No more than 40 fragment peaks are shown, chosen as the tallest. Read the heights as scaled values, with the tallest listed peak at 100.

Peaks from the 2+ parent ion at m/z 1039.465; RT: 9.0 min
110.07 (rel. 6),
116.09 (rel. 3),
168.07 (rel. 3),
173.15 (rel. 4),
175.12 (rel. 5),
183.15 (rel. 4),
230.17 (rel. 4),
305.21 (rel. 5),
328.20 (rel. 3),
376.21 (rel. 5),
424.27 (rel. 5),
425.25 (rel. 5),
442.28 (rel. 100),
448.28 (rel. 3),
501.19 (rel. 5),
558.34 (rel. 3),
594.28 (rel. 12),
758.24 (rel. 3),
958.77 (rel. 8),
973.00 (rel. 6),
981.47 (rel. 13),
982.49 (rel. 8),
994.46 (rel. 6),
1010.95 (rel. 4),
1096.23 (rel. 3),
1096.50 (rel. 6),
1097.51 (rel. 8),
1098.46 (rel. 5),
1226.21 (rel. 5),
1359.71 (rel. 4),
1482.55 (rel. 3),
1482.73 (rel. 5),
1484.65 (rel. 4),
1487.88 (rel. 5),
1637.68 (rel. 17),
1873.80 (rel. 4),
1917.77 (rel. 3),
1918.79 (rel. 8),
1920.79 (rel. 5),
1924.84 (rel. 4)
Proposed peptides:
#1 [TMTpro]-C[Carbamidomethyl]ELC[Carbamidomethyl]DDGYFGDPLGR, 0.90
PTMs: a TMTpro tag on the N-terminus, carbamidomethylation on C1 and carbamidomethylation on C4
Molecular formula: C82[13C]7H133N21[15N]2O30S2
Calculated mass: 2076.9206 Da
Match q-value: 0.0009
From protein: Laminin subunit gamma-1 (LAMC1, P11047)
Position in protein: 804-818
Measured neutral mass: 2076.915 Da
Residues whose order the peaks leave open: C1-E2, L3-D5, G7-D11, P12-G14
Explained peaks:
- 175.12: y(1)
- 305.21: tag ion
- 328.20: y(3)-NH3
- 424.27: y(4)-H2O
- 425.25: y(4)-NH3
- 442.28: y(4)
- 594.28: b(2)
- 981.47: y(9)
- 1096.50: y(10)
- 1097.51: y(10)+i
- 1484.65: y(13)

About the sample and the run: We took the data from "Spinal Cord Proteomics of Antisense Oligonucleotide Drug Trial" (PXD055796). Organism(s): Homo sapiens. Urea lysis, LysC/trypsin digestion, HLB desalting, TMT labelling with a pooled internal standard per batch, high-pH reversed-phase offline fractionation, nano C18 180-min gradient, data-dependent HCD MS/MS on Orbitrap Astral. The sample: run type: fraction series; material: spinal cord tissue; extract: high-pH reversed-phase peptide fraction; fraction: 43. Protease: trypsin. Setup: Orbitrap Astral, HCD.